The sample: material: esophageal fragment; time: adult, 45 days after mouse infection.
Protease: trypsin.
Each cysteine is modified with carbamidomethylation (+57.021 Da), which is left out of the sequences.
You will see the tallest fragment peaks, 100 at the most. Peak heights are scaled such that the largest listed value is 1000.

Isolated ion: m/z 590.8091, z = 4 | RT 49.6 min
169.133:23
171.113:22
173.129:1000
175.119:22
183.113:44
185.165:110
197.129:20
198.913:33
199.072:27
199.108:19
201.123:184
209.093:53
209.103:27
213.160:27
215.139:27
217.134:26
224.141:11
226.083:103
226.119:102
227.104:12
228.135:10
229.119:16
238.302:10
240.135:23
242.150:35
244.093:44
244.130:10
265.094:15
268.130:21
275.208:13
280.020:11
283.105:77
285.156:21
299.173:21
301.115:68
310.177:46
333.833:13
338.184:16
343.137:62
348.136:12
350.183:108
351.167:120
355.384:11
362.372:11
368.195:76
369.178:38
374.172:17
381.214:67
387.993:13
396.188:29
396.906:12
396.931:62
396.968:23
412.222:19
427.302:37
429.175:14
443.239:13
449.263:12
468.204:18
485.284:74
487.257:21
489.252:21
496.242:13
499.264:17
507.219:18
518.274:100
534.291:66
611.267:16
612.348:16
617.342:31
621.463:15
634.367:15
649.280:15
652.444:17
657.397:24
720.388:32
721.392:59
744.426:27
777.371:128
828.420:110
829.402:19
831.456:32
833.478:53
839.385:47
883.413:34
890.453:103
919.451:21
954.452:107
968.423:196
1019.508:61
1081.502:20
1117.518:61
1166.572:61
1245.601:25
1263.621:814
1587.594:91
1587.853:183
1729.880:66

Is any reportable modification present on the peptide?
No, none.

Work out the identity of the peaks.
310.177 = y2, 381.214 = y3, 518.274 = y4, 617.342 = y5, 777.371 = y6, 890.453 = y7, 1019.508 = y8, 1166.572 = y9, 1263.621 = y10, 201.123 = b2, 1245.601 = y10-H2O, 1729.880 = y14-NH3, 183.113 = b2-H2O, 173.129 = a2, 171.113 = GI internal, 209.103 = HA internal, 226.083 = EN-H2O internal, 228.135 = IN internal, 229.119 = VE internal, 242.150 = IQ internal, 244.093 = EN internal, 283.105 = ENG-H2O internal, 285.156 = NGI internal, 299.173 = GIQ internal, 301.115 = ENG internal, 374.172 = PFE internal, 468.204 = CVHA internal, 487.257 = PFEL internal

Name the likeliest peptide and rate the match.
  TVENGIQINKPFELCVHAYK | secure

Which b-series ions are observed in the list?
b2.